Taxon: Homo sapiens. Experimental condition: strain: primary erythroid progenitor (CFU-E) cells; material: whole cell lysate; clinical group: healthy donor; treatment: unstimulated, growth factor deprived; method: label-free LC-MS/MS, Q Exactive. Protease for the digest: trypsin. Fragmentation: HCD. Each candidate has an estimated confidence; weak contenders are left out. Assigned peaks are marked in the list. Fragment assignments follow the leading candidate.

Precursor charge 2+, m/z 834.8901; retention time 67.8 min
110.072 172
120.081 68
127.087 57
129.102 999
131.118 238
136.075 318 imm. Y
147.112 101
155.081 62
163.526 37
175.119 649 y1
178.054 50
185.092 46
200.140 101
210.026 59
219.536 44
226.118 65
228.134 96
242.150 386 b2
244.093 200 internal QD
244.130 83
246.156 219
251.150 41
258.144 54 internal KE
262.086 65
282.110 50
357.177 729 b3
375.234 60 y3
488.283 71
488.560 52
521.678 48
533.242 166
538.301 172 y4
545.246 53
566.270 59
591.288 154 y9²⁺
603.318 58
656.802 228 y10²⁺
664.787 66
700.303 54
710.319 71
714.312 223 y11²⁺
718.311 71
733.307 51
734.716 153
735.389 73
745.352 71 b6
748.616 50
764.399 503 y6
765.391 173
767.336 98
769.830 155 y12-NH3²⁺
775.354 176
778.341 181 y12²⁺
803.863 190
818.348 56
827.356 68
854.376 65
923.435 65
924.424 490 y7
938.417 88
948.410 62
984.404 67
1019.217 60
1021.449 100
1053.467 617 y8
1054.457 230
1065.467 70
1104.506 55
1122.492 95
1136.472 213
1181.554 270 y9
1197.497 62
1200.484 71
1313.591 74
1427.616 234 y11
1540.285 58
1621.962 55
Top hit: IQDMKEC(+57.02)PEYTVR (prob. 99%)
Modified residues: carbamidomethylation on C7 | Elemental formula: C70H113N19O24S2 | Calculated mass: 1667.7647 Da | Cleavages seen: 10 of 12 | Taxon: Homo sapiens | Precursor neutral mass: 1667.766 Da | Order not shown by the fragments: P8-E9, T11-V12